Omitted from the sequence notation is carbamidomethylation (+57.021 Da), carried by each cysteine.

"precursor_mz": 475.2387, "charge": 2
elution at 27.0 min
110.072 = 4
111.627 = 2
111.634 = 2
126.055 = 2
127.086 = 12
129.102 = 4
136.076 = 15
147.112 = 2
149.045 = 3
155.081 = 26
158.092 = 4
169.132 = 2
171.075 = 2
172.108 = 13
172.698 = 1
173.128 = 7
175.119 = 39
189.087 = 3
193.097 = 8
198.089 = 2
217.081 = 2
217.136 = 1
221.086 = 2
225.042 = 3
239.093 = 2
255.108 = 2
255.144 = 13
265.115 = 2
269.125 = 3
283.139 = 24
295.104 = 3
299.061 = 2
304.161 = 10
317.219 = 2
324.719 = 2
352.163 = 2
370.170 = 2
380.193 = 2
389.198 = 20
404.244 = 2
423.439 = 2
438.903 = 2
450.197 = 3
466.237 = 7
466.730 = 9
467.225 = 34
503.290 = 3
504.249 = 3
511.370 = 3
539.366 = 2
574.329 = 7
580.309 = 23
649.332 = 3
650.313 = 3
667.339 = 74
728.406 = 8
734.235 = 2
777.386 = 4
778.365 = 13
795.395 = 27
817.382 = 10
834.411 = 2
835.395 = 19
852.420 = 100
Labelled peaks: y_1 +R at 175.119 | y_2 +E at 304.161 | y_3 +Y at 467.225 | y_4 +L at 580.309 | y_5 +S at 667.339 | y_6 +Q at 795.395 | y_7 +G at 852.420 | b_2 +PG at 155.081 | b_3 +Q at 283.139 | b_4 +S at 370.170 | y_1-NH3 at 158.092 | y_3-NH3 at 450.197 | y_5-H2O at 649.332 | y_5-NH3 at 650.313 | y_6-H2O at 777.386 | y_6-NH3 at 778.365 | y_6-H2O²⁺ at 389.198 | y_7-H2O at 834.411 | y_7-NH3 at 835.395 | b_4-H2O at 352.163 | a_2 at 127.086 | a_3 at 255.144 | precursor-H2O²⁺ at 466.237 | precursor-NH3²⁺ at 466.730 | Imm-Y at 136.076
Likeliest peptide: PGQSLYER
Certainty: 0.99
Could also be: nothing close
Calculated mass: 948.4665 Da | Error: -3.8 ppm | Intensity explained: 80% | Backbone bonds with an ion: 7 of 7 | Neutral mass: 948.463 Da | Order not shown by the fragments: none

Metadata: Sample: Homo sapiens. For these spectra the fragmentation method was HCD.